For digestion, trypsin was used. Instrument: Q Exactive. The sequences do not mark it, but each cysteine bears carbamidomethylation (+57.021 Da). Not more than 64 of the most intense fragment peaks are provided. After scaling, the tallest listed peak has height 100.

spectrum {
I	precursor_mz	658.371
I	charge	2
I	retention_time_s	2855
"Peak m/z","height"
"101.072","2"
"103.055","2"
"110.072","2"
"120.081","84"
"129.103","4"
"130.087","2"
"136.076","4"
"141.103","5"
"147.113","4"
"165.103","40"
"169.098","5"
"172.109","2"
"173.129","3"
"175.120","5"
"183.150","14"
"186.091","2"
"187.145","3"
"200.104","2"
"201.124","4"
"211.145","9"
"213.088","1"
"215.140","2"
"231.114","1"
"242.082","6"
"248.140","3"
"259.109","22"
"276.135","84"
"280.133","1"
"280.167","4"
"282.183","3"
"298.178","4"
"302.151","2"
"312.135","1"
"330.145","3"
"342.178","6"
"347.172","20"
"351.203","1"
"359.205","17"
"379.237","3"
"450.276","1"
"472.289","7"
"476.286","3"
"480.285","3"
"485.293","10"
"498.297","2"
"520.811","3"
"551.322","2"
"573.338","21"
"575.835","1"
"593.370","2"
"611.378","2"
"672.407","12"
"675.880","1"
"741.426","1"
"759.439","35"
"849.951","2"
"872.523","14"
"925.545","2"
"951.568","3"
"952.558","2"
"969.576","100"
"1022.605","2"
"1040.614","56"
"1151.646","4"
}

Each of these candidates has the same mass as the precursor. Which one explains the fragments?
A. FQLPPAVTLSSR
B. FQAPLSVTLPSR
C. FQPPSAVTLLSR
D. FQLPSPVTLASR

Which one? B, FQAPLSVTLPSR.

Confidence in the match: near certain
Fragment ions: y9 (969.576), imm. F (120.081), b2 (276.135), y10 (1040.614), y7 (759.439), b2-NH3 (259.109), y5 (573.338), b3 (347.172), y3 (359.205), internal PL-CO (183.150), y8 (872.523), y6 (672.407), y9^2 (485.293), internal PL (211.145), y4 (472.289), y3-NH3 (342.178), internal AP (169.098), y1 (175.120), internal AP-CO (141.103), internal PLS (298.178), internal LS (201.124), internal PLS-H2O (280.167), y11-NH3 (1151.646), a2 (248.140), b3-NH3 (330.145), y9-H2O (951.568), internal LS-CO (173.129), internal APL (282.183), internal TL-CO (187.145), y10^2 (520.811), y9-H2O^2 (476.286), y9-NH3 (952.558), y10-H2O (1022.605), internal PLSVT (498.297), imm. Q (101.072), internal QA (200.104), internal PLSVTL (611.378), internal QA-CO (172.109), internal TL (215.140), y11-H2O^2 (575.835), y7-H2O (741.426)